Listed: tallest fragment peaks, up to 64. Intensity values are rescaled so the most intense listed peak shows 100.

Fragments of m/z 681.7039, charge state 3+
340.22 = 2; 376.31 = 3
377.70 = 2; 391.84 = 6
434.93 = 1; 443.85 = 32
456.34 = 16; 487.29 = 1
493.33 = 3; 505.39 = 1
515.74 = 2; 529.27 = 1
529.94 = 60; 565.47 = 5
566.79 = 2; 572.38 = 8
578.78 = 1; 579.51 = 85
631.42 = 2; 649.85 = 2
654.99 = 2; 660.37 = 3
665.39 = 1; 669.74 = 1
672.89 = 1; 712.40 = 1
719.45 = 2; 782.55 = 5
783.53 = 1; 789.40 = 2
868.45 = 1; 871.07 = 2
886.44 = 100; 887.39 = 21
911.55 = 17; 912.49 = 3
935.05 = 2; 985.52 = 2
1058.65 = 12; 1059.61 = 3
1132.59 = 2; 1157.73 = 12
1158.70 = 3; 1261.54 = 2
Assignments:
391.84,b5^2+
443.85,y7^2+
456.34,b6^2+
493.33,y8^2+
529.94,b7^2+
566.79,y9^2+
572.38,b3
579.51,b8^2+
660.37,y5
782.55,b5
783.53,b5 M+1
789.40,y6
871.07,b13^2+
886.44,y7
887.39,y7 M+1
911.55,b6
912.49,b6 M+1
985.52,y8
1058.65,b7
1059.61,b7 M+1
1132.59,y9
1157.73,b8
1158.70,b8 M+1
1261.54,y10
Call: (tmt)-LTQPIEFVPEDEIQR (secure, 99%)
Formula: C89[13C]4H148N21[15N]O29
Monoisotopic mass: 2042.0887 Da
Precursor error: +0.6 ppm
Intensity explained: 92%
Bond coverage: 8 of 14
Protein: RNA-binding protein 41 (RBM41, Q96IZ5)
Protein positions: 271-285
Measured neutral mass: 2042.090 Da
Order not fixed by the main ion series: L1-Q3, P4-I5, D11-I13, Q14-R15

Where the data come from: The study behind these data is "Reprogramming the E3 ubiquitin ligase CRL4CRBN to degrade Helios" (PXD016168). The sample derives from Homo sapiens. Conditions of this sample: run type: fraction series; strain: Jurkat; material: cells; health: T-cell acute lymphoblastic leukemia cell line; time: 4 hours; tmt channels: vehicle (DMSO) x3, ALV1 1 µM, ALV2 1 µM; fraction: 7. Protease used: trypsin. Instrument = Orbitrap Fusion Lumos; fragmentation = CID. Fragments were measured at unit resolution, so match them within 0.5 m/z.